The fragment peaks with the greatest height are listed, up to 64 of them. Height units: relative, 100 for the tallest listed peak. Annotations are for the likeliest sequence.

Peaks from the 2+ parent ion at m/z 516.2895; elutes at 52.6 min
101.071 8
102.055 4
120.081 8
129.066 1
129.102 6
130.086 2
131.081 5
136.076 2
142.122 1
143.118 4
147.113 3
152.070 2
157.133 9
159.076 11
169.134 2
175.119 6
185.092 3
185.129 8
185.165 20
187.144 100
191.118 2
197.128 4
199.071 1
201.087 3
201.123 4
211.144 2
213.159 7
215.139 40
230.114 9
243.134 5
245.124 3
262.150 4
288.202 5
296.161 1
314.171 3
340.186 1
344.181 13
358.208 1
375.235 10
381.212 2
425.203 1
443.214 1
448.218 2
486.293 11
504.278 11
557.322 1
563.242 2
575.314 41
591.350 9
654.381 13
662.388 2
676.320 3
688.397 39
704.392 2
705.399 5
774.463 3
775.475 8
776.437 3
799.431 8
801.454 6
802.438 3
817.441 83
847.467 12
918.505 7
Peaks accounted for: 175.119 y1 +R, 262.150 y2 +S, 375.235 y3 +I, 504.278 y4 +E, 575.314 y5 +A, 688.397 y6 +I, 817.441 y7 +E, 215.139 b2 +TL, 344.181 b3 +E, 245.124 y2-NH3, 358.208 y3-NH3, 799.431 y7-H2O, 197.128 b2-H2O, 187.144 a2, 157.133 int. IA-CO, 185.129 int. IA, 201.087 int. AE, 201.123 int. IS, 243.134 int. LE, 296.161 int. EIA-H2O, 314.171 int. EIA, 443.214 int. EIAE, 102.055 imm E
Putative IDs:
* TLEIAEISR	99%
Elemental formula: C44H78N12O16
Monoisotopic mass: 1030.5659 Da
Precursor error: -1.4 ppm
Intensity explained: 66%
Bonds covered: 7 of 8
Observed mass: 1030.564 Da
Order taken from the database: T1-L2

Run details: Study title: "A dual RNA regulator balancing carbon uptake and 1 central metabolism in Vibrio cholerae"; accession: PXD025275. The sample derives from Vibrio cholerae O1 biovar El Tor str. N16961. The sample: material: cell lysate immunoprecipitate; genotype: wild type with SPA-tagged vcdP over-expression plasmid; treatment: anti-FLAG pull-down; medium: LB; time: mid-log phase. The protease used was trypsin. Instrument and fragmentation method: Q Exactive Plus, HCD.